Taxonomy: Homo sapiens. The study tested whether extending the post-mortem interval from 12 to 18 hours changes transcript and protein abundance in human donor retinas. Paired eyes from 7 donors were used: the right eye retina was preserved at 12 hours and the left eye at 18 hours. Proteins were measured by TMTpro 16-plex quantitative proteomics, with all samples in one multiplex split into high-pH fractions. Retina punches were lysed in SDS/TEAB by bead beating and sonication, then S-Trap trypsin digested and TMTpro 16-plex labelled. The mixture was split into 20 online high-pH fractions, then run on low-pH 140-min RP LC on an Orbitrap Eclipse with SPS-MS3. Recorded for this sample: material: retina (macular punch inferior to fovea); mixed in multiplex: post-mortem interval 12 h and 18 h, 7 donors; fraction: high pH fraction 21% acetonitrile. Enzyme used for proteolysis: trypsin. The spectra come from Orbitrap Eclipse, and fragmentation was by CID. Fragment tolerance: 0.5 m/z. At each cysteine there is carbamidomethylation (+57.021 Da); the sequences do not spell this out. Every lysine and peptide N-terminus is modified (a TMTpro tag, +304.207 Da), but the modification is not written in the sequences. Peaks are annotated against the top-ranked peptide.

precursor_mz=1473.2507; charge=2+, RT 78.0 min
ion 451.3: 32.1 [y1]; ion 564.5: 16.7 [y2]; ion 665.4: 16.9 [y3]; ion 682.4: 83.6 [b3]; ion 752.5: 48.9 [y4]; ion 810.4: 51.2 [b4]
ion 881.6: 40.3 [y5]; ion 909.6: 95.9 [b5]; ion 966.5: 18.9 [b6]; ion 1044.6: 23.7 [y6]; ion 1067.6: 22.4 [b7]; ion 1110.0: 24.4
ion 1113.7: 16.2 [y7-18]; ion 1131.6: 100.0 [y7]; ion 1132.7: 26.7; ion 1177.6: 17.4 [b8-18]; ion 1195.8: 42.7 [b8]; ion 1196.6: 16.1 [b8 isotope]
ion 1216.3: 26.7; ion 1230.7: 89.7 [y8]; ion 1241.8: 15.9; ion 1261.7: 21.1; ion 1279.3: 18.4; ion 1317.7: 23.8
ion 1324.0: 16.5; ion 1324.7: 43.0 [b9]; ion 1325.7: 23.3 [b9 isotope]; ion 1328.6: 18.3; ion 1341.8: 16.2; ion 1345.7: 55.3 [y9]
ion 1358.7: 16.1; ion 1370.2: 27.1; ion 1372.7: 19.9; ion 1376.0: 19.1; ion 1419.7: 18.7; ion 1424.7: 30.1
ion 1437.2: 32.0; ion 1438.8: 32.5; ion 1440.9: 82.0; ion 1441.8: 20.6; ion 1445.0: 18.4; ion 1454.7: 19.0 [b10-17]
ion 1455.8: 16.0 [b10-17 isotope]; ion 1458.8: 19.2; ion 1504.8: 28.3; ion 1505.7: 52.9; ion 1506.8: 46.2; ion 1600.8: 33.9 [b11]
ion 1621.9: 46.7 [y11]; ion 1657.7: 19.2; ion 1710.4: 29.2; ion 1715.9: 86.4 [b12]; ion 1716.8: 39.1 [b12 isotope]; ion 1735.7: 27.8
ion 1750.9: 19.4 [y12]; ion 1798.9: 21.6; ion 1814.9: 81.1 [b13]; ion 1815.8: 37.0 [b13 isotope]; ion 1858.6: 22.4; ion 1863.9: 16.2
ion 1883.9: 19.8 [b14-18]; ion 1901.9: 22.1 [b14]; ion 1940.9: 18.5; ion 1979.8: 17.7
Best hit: VYDQVGTQEFEDVSYESTLK
P(correct): 99%
Could also be: nothing close
Modifications: only the fixed ones | Calculated mass: 2944.4839 Da | Precursor error: +1.0 ppm | Cleavages seen: 16 of 19 | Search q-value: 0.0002 | Protein's organism: Homo sapiens | Neutral mass: 2944.487 Da | Residues whose order the peaks leave open: V1-D3, F10-E11